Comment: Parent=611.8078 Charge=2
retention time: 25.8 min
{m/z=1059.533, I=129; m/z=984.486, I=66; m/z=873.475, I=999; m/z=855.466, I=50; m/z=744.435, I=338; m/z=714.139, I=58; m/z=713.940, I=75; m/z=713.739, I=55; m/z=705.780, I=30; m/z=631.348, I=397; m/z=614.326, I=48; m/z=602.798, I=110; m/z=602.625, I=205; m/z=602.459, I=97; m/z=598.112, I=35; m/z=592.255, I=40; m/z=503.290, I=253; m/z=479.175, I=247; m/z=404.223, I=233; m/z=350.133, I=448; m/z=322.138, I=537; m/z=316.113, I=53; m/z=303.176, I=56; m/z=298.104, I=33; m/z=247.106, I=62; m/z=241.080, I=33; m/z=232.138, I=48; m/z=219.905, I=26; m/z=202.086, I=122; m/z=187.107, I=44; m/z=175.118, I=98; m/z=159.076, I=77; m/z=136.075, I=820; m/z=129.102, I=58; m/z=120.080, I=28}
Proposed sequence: YE(cam)ELQVTAGR
Confidence: probable
Other contenders: nothing close
Chemical formula: C52H83N15O19
Theoretical neutral mass: 1221.5990 Da
Mass error: +1.7 ppm
Share of listed intensity explained: 82%
Backbone bonds with an ion: 9 of 9
Protein's organism: Homo sapiens
Residues the ladder does not order: none
Fragment matches: y1 at 175.12; y2 at 232.14; y3 at 303.18; y4 at 404.22; y5 at 503.29; y6 at 631.35; y7 at 744.44; y8 at 873.48; y9 at 1059.53; b2 at 350.13; b3 at 479.18; b4 at 592.26; y6-NH3 at 614.33; y8-H2O at 855.47; a2 at 322.14; p-H2O^2+ at 602.80; int. E(cam)E-H2O at 298.10; int. E(cam)E at 316.11; imm(Y) at 136.08

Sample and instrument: The sample was prepared from Caenorhabditis elegans. Recorded for this sample: material: embryos; treatment: heat stress (26 °C); extract: GFP-Trap immunoprecipitation. Protein digestion was performed with trypsin. The mass spectrometer used was Orbitrap Exploris 480, with HCD as the fragmentation method.